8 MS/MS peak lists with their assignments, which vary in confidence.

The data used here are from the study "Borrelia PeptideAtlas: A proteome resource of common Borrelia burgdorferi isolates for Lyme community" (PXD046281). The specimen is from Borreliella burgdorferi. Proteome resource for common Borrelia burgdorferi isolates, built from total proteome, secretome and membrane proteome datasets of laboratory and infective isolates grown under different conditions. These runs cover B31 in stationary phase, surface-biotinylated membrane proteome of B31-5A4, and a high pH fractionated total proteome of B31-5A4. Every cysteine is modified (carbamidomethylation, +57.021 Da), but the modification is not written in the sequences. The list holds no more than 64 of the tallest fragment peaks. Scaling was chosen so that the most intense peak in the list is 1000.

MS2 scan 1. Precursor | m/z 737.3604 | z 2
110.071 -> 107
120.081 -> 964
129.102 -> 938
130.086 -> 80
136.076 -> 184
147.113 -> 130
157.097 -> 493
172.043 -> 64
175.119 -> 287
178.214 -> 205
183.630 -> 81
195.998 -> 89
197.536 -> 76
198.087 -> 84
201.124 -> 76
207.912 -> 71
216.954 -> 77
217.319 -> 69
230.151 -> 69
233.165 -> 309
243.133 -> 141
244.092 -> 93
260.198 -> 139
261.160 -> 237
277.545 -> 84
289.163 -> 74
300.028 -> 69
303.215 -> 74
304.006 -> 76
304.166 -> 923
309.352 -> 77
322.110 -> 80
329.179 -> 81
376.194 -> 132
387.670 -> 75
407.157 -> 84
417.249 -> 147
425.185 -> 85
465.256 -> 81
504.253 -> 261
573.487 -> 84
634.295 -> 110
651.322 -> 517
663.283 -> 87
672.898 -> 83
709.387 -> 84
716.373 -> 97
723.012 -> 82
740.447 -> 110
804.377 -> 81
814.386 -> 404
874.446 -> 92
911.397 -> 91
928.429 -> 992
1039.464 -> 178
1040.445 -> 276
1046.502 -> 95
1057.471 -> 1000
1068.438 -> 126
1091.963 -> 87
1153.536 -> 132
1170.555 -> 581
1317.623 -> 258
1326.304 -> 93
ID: (+42.01)-LFLENYFQSNR selected as M+1 [0.99]
PTMs: acetylation on the N-terminus
Order taken from the database: none
Peak labels: 120.081 [immonium F] | 136.076 [immonium Y] | 175.119 [y1] | 233.165 [int(FL-CO)] | 243.133 [int(LE)] | 244.092 [int(EN)] | 261.160 [int(FL)] | 289.163 [y2] | 376.194 [y3] | 407.157 [int(ENY)] | 425.185 [int(NYF)] | 504.253 [y4] | 634.295 [y5-NH3] | 651.322 [y5] | 814.386 [y6] | 911.397 [y7-NH3] | 928.429 [y7] | 1039.464 [y8-H2O] | 1040.445 [y8-NH3] | 1057.471 [y8] | 1153.536 [y9-NH3] | 1170.555 [y9] | 1317.623 [y10]

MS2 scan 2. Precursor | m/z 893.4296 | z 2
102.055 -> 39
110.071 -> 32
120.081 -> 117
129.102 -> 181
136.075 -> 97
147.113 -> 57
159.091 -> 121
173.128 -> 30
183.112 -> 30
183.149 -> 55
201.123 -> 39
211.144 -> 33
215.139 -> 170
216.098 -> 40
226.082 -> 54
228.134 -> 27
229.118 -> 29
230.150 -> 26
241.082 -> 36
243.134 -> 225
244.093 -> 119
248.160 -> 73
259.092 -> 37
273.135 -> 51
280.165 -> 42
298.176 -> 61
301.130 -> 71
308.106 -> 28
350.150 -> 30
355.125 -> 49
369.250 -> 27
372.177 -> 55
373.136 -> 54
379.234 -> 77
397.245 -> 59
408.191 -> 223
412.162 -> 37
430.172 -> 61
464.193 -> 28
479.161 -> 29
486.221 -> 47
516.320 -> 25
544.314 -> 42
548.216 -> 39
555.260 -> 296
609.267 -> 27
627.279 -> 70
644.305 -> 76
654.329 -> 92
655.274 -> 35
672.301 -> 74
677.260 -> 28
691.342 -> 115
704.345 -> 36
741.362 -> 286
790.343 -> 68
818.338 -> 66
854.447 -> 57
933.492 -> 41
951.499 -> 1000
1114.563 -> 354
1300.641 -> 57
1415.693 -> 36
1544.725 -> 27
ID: LEENWYPISVFCTK [0.99]
PTMs: only the fixed ones
Order taken from the database: L1-E2
Peak labels: 102.055 [immonium E] | 120.081 [immonium F] | 129.102 [y1-H2O] | 136.075 [immonium Y] | 147.113 [y1] | 159.091 [immonium W] | 173.128 [int(IS-CO)] | 183.112 [int(IS-H2O)] | 183.149 [int(PI-CO)] | 201.123 [int(IS)] | 211.144 [int(PI)] | 215.139 [a2] | 216.098 [int(EN-CO)] | 226.082 [int(EN-H2O)] | 230.150 [y2-H2O] | 241.082 [int(EE-H2O)] | 243.134 [b2] | 244.093 [int(EN)] | 248.160 [y2] | 259.092 [int(EE)] | 273.135 [int(NW-CO)] | 280.165 [int(PIS-H2O)] | 298.176 [int(PIS)] | 301.130 [int(NW)] | 308.106 [int(FC)] | 350.150 [int(WY)] | 355.125 [int(EEN-H2O)] | 372.177 [b3] | 373.136 [int(EEN)] | 397.245 [int(PISV)] | 408.191 [y3] | 412.162 [int(ENW-H2O)] | 430.172 [int(ENW)] | 464.193 [int(NWY)] | 486.221 [b4] | 544.314 [int(PISVF)] | 555.260 [y4] | 644.305 [a5] | 654.329 [y5] | 655.274 [b5-NH3] | 672.301 [b5] | 704.345 [int(PISVFC)] | 741.362 [y6] | 818.338 [b6-NH3] | 854.447 [y7] | 933.492 [y8-H2O] | 951.499 [y8] | 1114.563 [y9] | 1300.641 [y10]

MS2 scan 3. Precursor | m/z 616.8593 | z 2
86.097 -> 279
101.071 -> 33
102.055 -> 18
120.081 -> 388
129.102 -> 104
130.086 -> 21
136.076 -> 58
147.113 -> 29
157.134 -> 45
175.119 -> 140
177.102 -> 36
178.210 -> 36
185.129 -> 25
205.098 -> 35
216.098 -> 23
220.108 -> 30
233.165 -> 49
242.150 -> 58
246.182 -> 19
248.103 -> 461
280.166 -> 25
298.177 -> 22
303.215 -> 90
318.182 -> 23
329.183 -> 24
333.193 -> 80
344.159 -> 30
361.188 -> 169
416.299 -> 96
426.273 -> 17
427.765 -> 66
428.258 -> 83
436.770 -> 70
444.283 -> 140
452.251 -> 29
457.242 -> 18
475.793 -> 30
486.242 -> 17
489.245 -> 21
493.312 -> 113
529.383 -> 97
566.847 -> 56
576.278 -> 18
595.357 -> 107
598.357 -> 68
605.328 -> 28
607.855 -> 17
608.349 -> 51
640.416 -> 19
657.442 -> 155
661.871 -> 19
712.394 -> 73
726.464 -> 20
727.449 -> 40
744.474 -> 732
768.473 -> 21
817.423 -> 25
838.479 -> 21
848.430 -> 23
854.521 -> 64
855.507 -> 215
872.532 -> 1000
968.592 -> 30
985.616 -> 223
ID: (+42.01)-GFIQSQIIKR selected as M+1 [0.90]
PTMs: acetylation on the N-terminus
Order taken from the database: none
Peak labels: 86.097 [immonium L/I] | 101.071 [immonium Q] | 120.081 [immonium F] | 175.119 [y1] | 216.098 [int(QS)] | 242.150 [int(IQ)] | 303.215 [y2] | 329.183 [int(IQS)] | 344.159 [int(QSQ)] | 416.299 [y3] | 427.765 [y7-H2O 2+] | 428.258 [y7-NH3 2+] | 436.770 [y7 2+] | 457.242 [int(IQSQ)] | 493.312 [y8 2+] | 529.383 [y4] | 566.847 [y9 2+] | 607.855 [parent-NH3 2+] | 608.349 [parent-NH3 2+ isotope] | 640.416 [y5-NH3] | 657.442 [y5] | 726.464 [y6-H2O] | 727.449 [y6-NH3] | 744.474 [y6] | 854.521 [y7-H2O] | 855.507 [y7-NH3] | 872.532 [y7] | 968.592 [y8-NH3] | 985.616 [y8]

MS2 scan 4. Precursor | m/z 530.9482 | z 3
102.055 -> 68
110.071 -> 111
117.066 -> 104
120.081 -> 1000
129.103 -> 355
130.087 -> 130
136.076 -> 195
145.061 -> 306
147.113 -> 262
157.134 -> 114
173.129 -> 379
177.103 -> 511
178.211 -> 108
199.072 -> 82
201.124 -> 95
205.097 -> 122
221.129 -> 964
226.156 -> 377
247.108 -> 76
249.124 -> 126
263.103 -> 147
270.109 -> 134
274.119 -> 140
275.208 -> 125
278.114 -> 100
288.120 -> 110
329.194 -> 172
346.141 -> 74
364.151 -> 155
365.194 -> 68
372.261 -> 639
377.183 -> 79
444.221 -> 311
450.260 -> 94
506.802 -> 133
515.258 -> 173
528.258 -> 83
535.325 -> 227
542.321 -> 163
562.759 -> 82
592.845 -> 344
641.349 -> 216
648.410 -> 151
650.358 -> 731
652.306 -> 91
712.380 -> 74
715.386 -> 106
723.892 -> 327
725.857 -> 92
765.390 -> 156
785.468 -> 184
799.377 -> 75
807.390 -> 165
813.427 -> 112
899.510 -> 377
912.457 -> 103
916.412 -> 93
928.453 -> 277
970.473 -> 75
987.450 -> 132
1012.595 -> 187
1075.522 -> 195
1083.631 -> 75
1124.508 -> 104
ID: (+42.01)-TFDTAINHLYPKK selected as M+1 [0.99]
PTMs: acetylation on the N-terminus
Order taken from the database: none
Peak labels: 110.071 [immonium H] | 120.081 [immonium F] | 129.103 [y1-H2O] | 130.087 [y1-NH3] | 136.076 [immonium Y] | 147.113 [y1] | 226.156 [int(PK)] | 263.103 [int(FD)] | 270.109 [int(DTA-H2O)] | 275.208 [y2] | 288.120 [int(DTA)] | 346.141 [int(FDT-H2O)] | 364.151 [int(FDT)] | 365.194 [int(INH)] | 372.261 [y3] | 450.260 [y7 2+] | 506.802 [y8 2+] | 528.258 [b9 2+] | 535.325 [y4] | 542.321 [y9 2+] | 592.845 [y10 2+] | 641.349 [y11-H2O 2+] | 648.410 [y5] | 650.358 [y11 2+] | 715.386 [y12-NH3 2+] | 723.892 [y12 2+] | 785.468 [y6] | 899.510 [y7] | 1012.595 [y8] | 1083.631 [y9]

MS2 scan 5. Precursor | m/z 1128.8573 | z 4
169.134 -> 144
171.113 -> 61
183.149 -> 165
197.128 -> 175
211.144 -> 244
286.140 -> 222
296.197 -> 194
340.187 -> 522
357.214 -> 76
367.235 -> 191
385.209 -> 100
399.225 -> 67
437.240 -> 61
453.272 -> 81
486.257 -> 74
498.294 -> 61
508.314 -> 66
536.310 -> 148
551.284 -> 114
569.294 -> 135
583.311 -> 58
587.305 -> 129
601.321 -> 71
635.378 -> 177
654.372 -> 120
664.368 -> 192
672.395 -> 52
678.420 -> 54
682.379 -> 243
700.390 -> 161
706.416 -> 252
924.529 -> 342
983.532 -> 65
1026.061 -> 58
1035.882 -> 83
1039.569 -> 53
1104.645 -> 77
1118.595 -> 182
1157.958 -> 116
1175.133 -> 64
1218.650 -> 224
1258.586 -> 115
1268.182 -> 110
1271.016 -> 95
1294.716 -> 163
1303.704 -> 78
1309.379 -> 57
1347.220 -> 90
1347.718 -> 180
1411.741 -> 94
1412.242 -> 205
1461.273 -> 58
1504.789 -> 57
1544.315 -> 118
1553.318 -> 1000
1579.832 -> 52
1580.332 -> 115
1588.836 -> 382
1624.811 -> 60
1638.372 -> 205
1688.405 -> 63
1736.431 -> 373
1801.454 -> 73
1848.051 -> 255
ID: GLDVTTLPLEPVVAPSVESAVSLGESN(+0.98)NRIGIPTISIEHNQKK selected as M+2 [0.95]
PTMs: deamidation on N27
Order taken from the database: G1-L2, P8-E10, P11-V12, G24-N27, N28-I32, P33-I35, S36-E38, H39-K43
Peak labels: 169.134 [int(PV-CO)] | 171.113 [b2] | 183.149 [int(LP-CO)] | 197.128 [int(PV)] | 211.144 [int(LP)] | 286.140 [b3] | 296.197 [int(PVV)] | 340.187 [int(PLE)] | 357.214 [a4] | 367.235 [int(PVVA)] | 385.209 [b4] | 399.225 [int(PTIS)] | 437.240 [int(PLEP)] | 453.272 [int(LPLE)] | 486.257 [b5] | 536.310 [int(PLEPV)] | 569.294 [b6-H2O] | 587.305 [b6] | 635.378 [int(PLEPVV)] | 654.372 [y5] | 672.395 [a7] | 682.379 [b7-H2O] | 700.390 [b7] | 924.529 [y16 2+] | 983.532 [y8] | 1035.882 [y29 3+] | 1039.569 [b10] | 1118.595 [y20 2+] | 1157.958 [y33 3+] | 1175.133 [y21 2+] | 1218.650 [y22 2+] | 1268.182 [y23 2+] | 1271.016 [y36 3+] | 1294.716 [y11] | 1303.704 [y24 2+] | 1347.220 [y25 2+] | 1347.718 [y25 2+ isotope] | 1411.741 [y26 2+] | 1412.242 [y26 2+ isotope] | 1461.273 [y27 2+] | 1504.789 [y28 2+] | 1544.315 [y29-H2O 2+] | 1553.318 [y29 2+] | 1579.832 [y30-H2O 2+] | 1580.332 [y30-NH3 2+] | 1588.836 [y30 2+] | 1638.372 [y31 2+] | 1736.431 [y33 2+] | 1848.051 [y16]

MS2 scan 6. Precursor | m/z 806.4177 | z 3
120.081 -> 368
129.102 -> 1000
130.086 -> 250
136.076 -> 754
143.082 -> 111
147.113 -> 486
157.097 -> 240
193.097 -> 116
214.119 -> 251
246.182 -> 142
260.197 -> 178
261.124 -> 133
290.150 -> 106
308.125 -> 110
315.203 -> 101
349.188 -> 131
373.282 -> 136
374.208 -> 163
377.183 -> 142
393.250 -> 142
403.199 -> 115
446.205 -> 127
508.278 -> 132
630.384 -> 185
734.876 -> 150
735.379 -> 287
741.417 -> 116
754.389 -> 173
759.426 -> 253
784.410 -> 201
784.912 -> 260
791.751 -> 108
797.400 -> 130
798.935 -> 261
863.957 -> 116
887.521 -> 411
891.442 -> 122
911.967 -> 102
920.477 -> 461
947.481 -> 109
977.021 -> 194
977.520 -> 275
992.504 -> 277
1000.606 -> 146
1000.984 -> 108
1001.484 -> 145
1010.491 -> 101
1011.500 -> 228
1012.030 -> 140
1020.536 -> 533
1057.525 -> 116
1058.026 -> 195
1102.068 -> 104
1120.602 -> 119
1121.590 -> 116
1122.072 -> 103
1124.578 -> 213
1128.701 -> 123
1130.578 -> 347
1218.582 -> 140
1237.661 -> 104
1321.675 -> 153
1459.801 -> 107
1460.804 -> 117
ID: none found

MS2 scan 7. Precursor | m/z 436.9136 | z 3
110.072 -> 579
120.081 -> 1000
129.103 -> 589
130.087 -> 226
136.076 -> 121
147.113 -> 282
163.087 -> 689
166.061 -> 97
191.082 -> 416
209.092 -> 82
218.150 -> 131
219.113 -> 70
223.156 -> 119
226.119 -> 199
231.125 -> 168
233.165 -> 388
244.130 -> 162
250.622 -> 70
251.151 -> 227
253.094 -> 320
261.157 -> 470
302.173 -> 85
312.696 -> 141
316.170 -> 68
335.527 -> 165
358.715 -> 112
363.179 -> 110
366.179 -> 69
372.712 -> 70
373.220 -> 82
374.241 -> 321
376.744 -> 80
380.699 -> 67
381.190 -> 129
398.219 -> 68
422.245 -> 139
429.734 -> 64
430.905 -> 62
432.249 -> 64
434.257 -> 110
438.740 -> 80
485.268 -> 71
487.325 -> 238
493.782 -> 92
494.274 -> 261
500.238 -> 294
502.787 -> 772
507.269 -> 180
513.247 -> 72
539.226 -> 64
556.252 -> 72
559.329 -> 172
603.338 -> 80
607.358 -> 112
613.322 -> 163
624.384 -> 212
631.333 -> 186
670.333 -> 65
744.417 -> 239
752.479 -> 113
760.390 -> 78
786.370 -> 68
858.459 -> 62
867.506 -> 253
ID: (+42.01)-FIHDKHILNK selected as M+2 [0.90]
PTMs: acetylation on the N-terminus
Order taken from the database: none
Peak labels: 110.072 [immonium H] | 120.081 [immonium F] | 129.103 [y1-H2O] | 130.087 [y1-NH3] | 147.113 [y1] | 223.156 [int(IH-CO)] | 244.130 [y2-NH3] | 251.151 [int(IH)] | 253.094 [int(HD)] | 261.157 [y2] | 312.696 [y5 2+] | 335.527 [y8 3+] | 366.179 [int(IHD)] | 373.220 [y9 3+] | 374.241 [y3] | 376.744 [y6 2+] | 381.190 [int(HDK)] | 434.257 [y7 2+] | 487.325 [y4] | 493.782 [y8-H2O 2+] | 494.274 [y8-NH3 2+] | 502.787 [y8 2+] | 559.329 [y9 2+] | 607.358 [y5-NH3] | 624.384 [y5] | 752.479 [y6] | 867.506 [y7]

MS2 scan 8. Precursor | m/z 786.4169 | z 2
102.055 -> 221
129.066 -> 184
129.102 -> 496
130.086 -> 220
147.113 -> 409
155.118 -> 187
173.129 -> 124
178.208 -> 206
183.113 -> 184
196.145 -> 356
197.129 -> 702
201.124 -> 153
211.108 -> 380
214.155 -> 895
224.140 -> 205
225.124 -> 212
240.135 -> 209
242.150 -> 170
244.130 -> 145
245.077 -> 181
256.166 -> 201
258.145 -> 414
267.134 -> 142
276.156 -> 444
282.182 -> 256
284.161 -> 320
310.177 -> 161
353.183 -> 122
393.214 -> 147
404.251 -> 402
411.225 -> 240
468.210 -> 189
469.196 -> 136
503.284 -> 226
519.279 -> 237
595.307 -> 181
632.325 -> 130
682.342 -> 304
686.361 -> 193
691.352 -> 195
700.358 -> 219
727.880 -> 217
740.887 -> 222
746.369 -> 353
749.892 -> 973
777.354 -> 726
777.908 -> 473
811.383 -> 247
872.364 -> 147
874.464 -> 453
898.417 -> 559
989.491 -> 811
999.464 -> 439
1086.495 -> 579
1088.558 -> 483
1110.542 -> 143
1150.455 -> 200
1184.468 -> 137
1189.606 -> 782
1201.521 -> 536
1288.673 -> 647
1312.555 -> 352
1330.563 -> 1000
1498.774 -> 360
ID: no peptide assigned